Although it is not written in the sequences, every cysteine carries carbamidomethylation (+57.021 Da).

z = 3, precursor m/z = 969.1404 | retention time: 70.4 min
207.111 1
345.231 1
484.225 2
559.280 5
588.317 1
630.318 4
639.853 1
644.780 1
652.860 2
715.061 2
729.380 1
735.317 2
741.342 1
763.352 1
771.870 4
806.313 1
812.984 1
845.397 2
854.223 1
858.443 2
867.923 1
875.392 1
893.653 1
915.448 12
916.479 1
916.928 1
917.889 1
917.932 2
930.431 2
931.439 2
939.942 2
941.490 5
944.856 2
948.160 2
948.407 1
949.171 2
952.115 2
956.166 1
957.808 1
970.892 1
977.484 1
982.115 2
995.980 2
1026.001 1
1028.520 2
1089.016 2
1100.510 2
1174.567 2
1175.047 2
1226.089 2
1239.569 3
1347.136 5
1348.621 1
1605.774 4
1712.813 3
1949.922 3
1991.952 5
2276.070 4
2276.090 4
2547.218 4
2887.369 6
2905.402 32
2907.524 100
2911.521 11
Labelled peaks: y5 at 559.280; y6 +A at 630.318; y7 +V at 729.380; y8 +E at 858.443; y9 +G at 915.448; y10 +L at 1028.520; y11^2 +F at 588.317; y15 at 1605.774; y24^2 at 1347.136; b13^2 at 771.870; b17^2 at 995.980; b19^2 +GE at 1089.016; b20 +V at 2276.090; b23 +AEA at 2547.218; y4-NH3^2 at 207.111; y16-H2O^2 at 867.923; b13-NH3^2 at 763.352; b15-H2O at 1712.813; b16-H2O^2 at 930.431; prec at 2905.402
Plausible peptides:
- VIDQNDNRPTFNQSTFLGEVAEASPR - 90%
Modifications: none
Matched intensity: 33%
Cleavages seen: 11 of 25
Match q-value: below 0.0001
Measured neutral mass: 2904.399 Da

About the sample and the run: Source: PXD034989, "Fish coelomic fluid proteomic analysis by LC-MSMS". The digesting enzyme was trypsin. MS used: timsTOF Pro.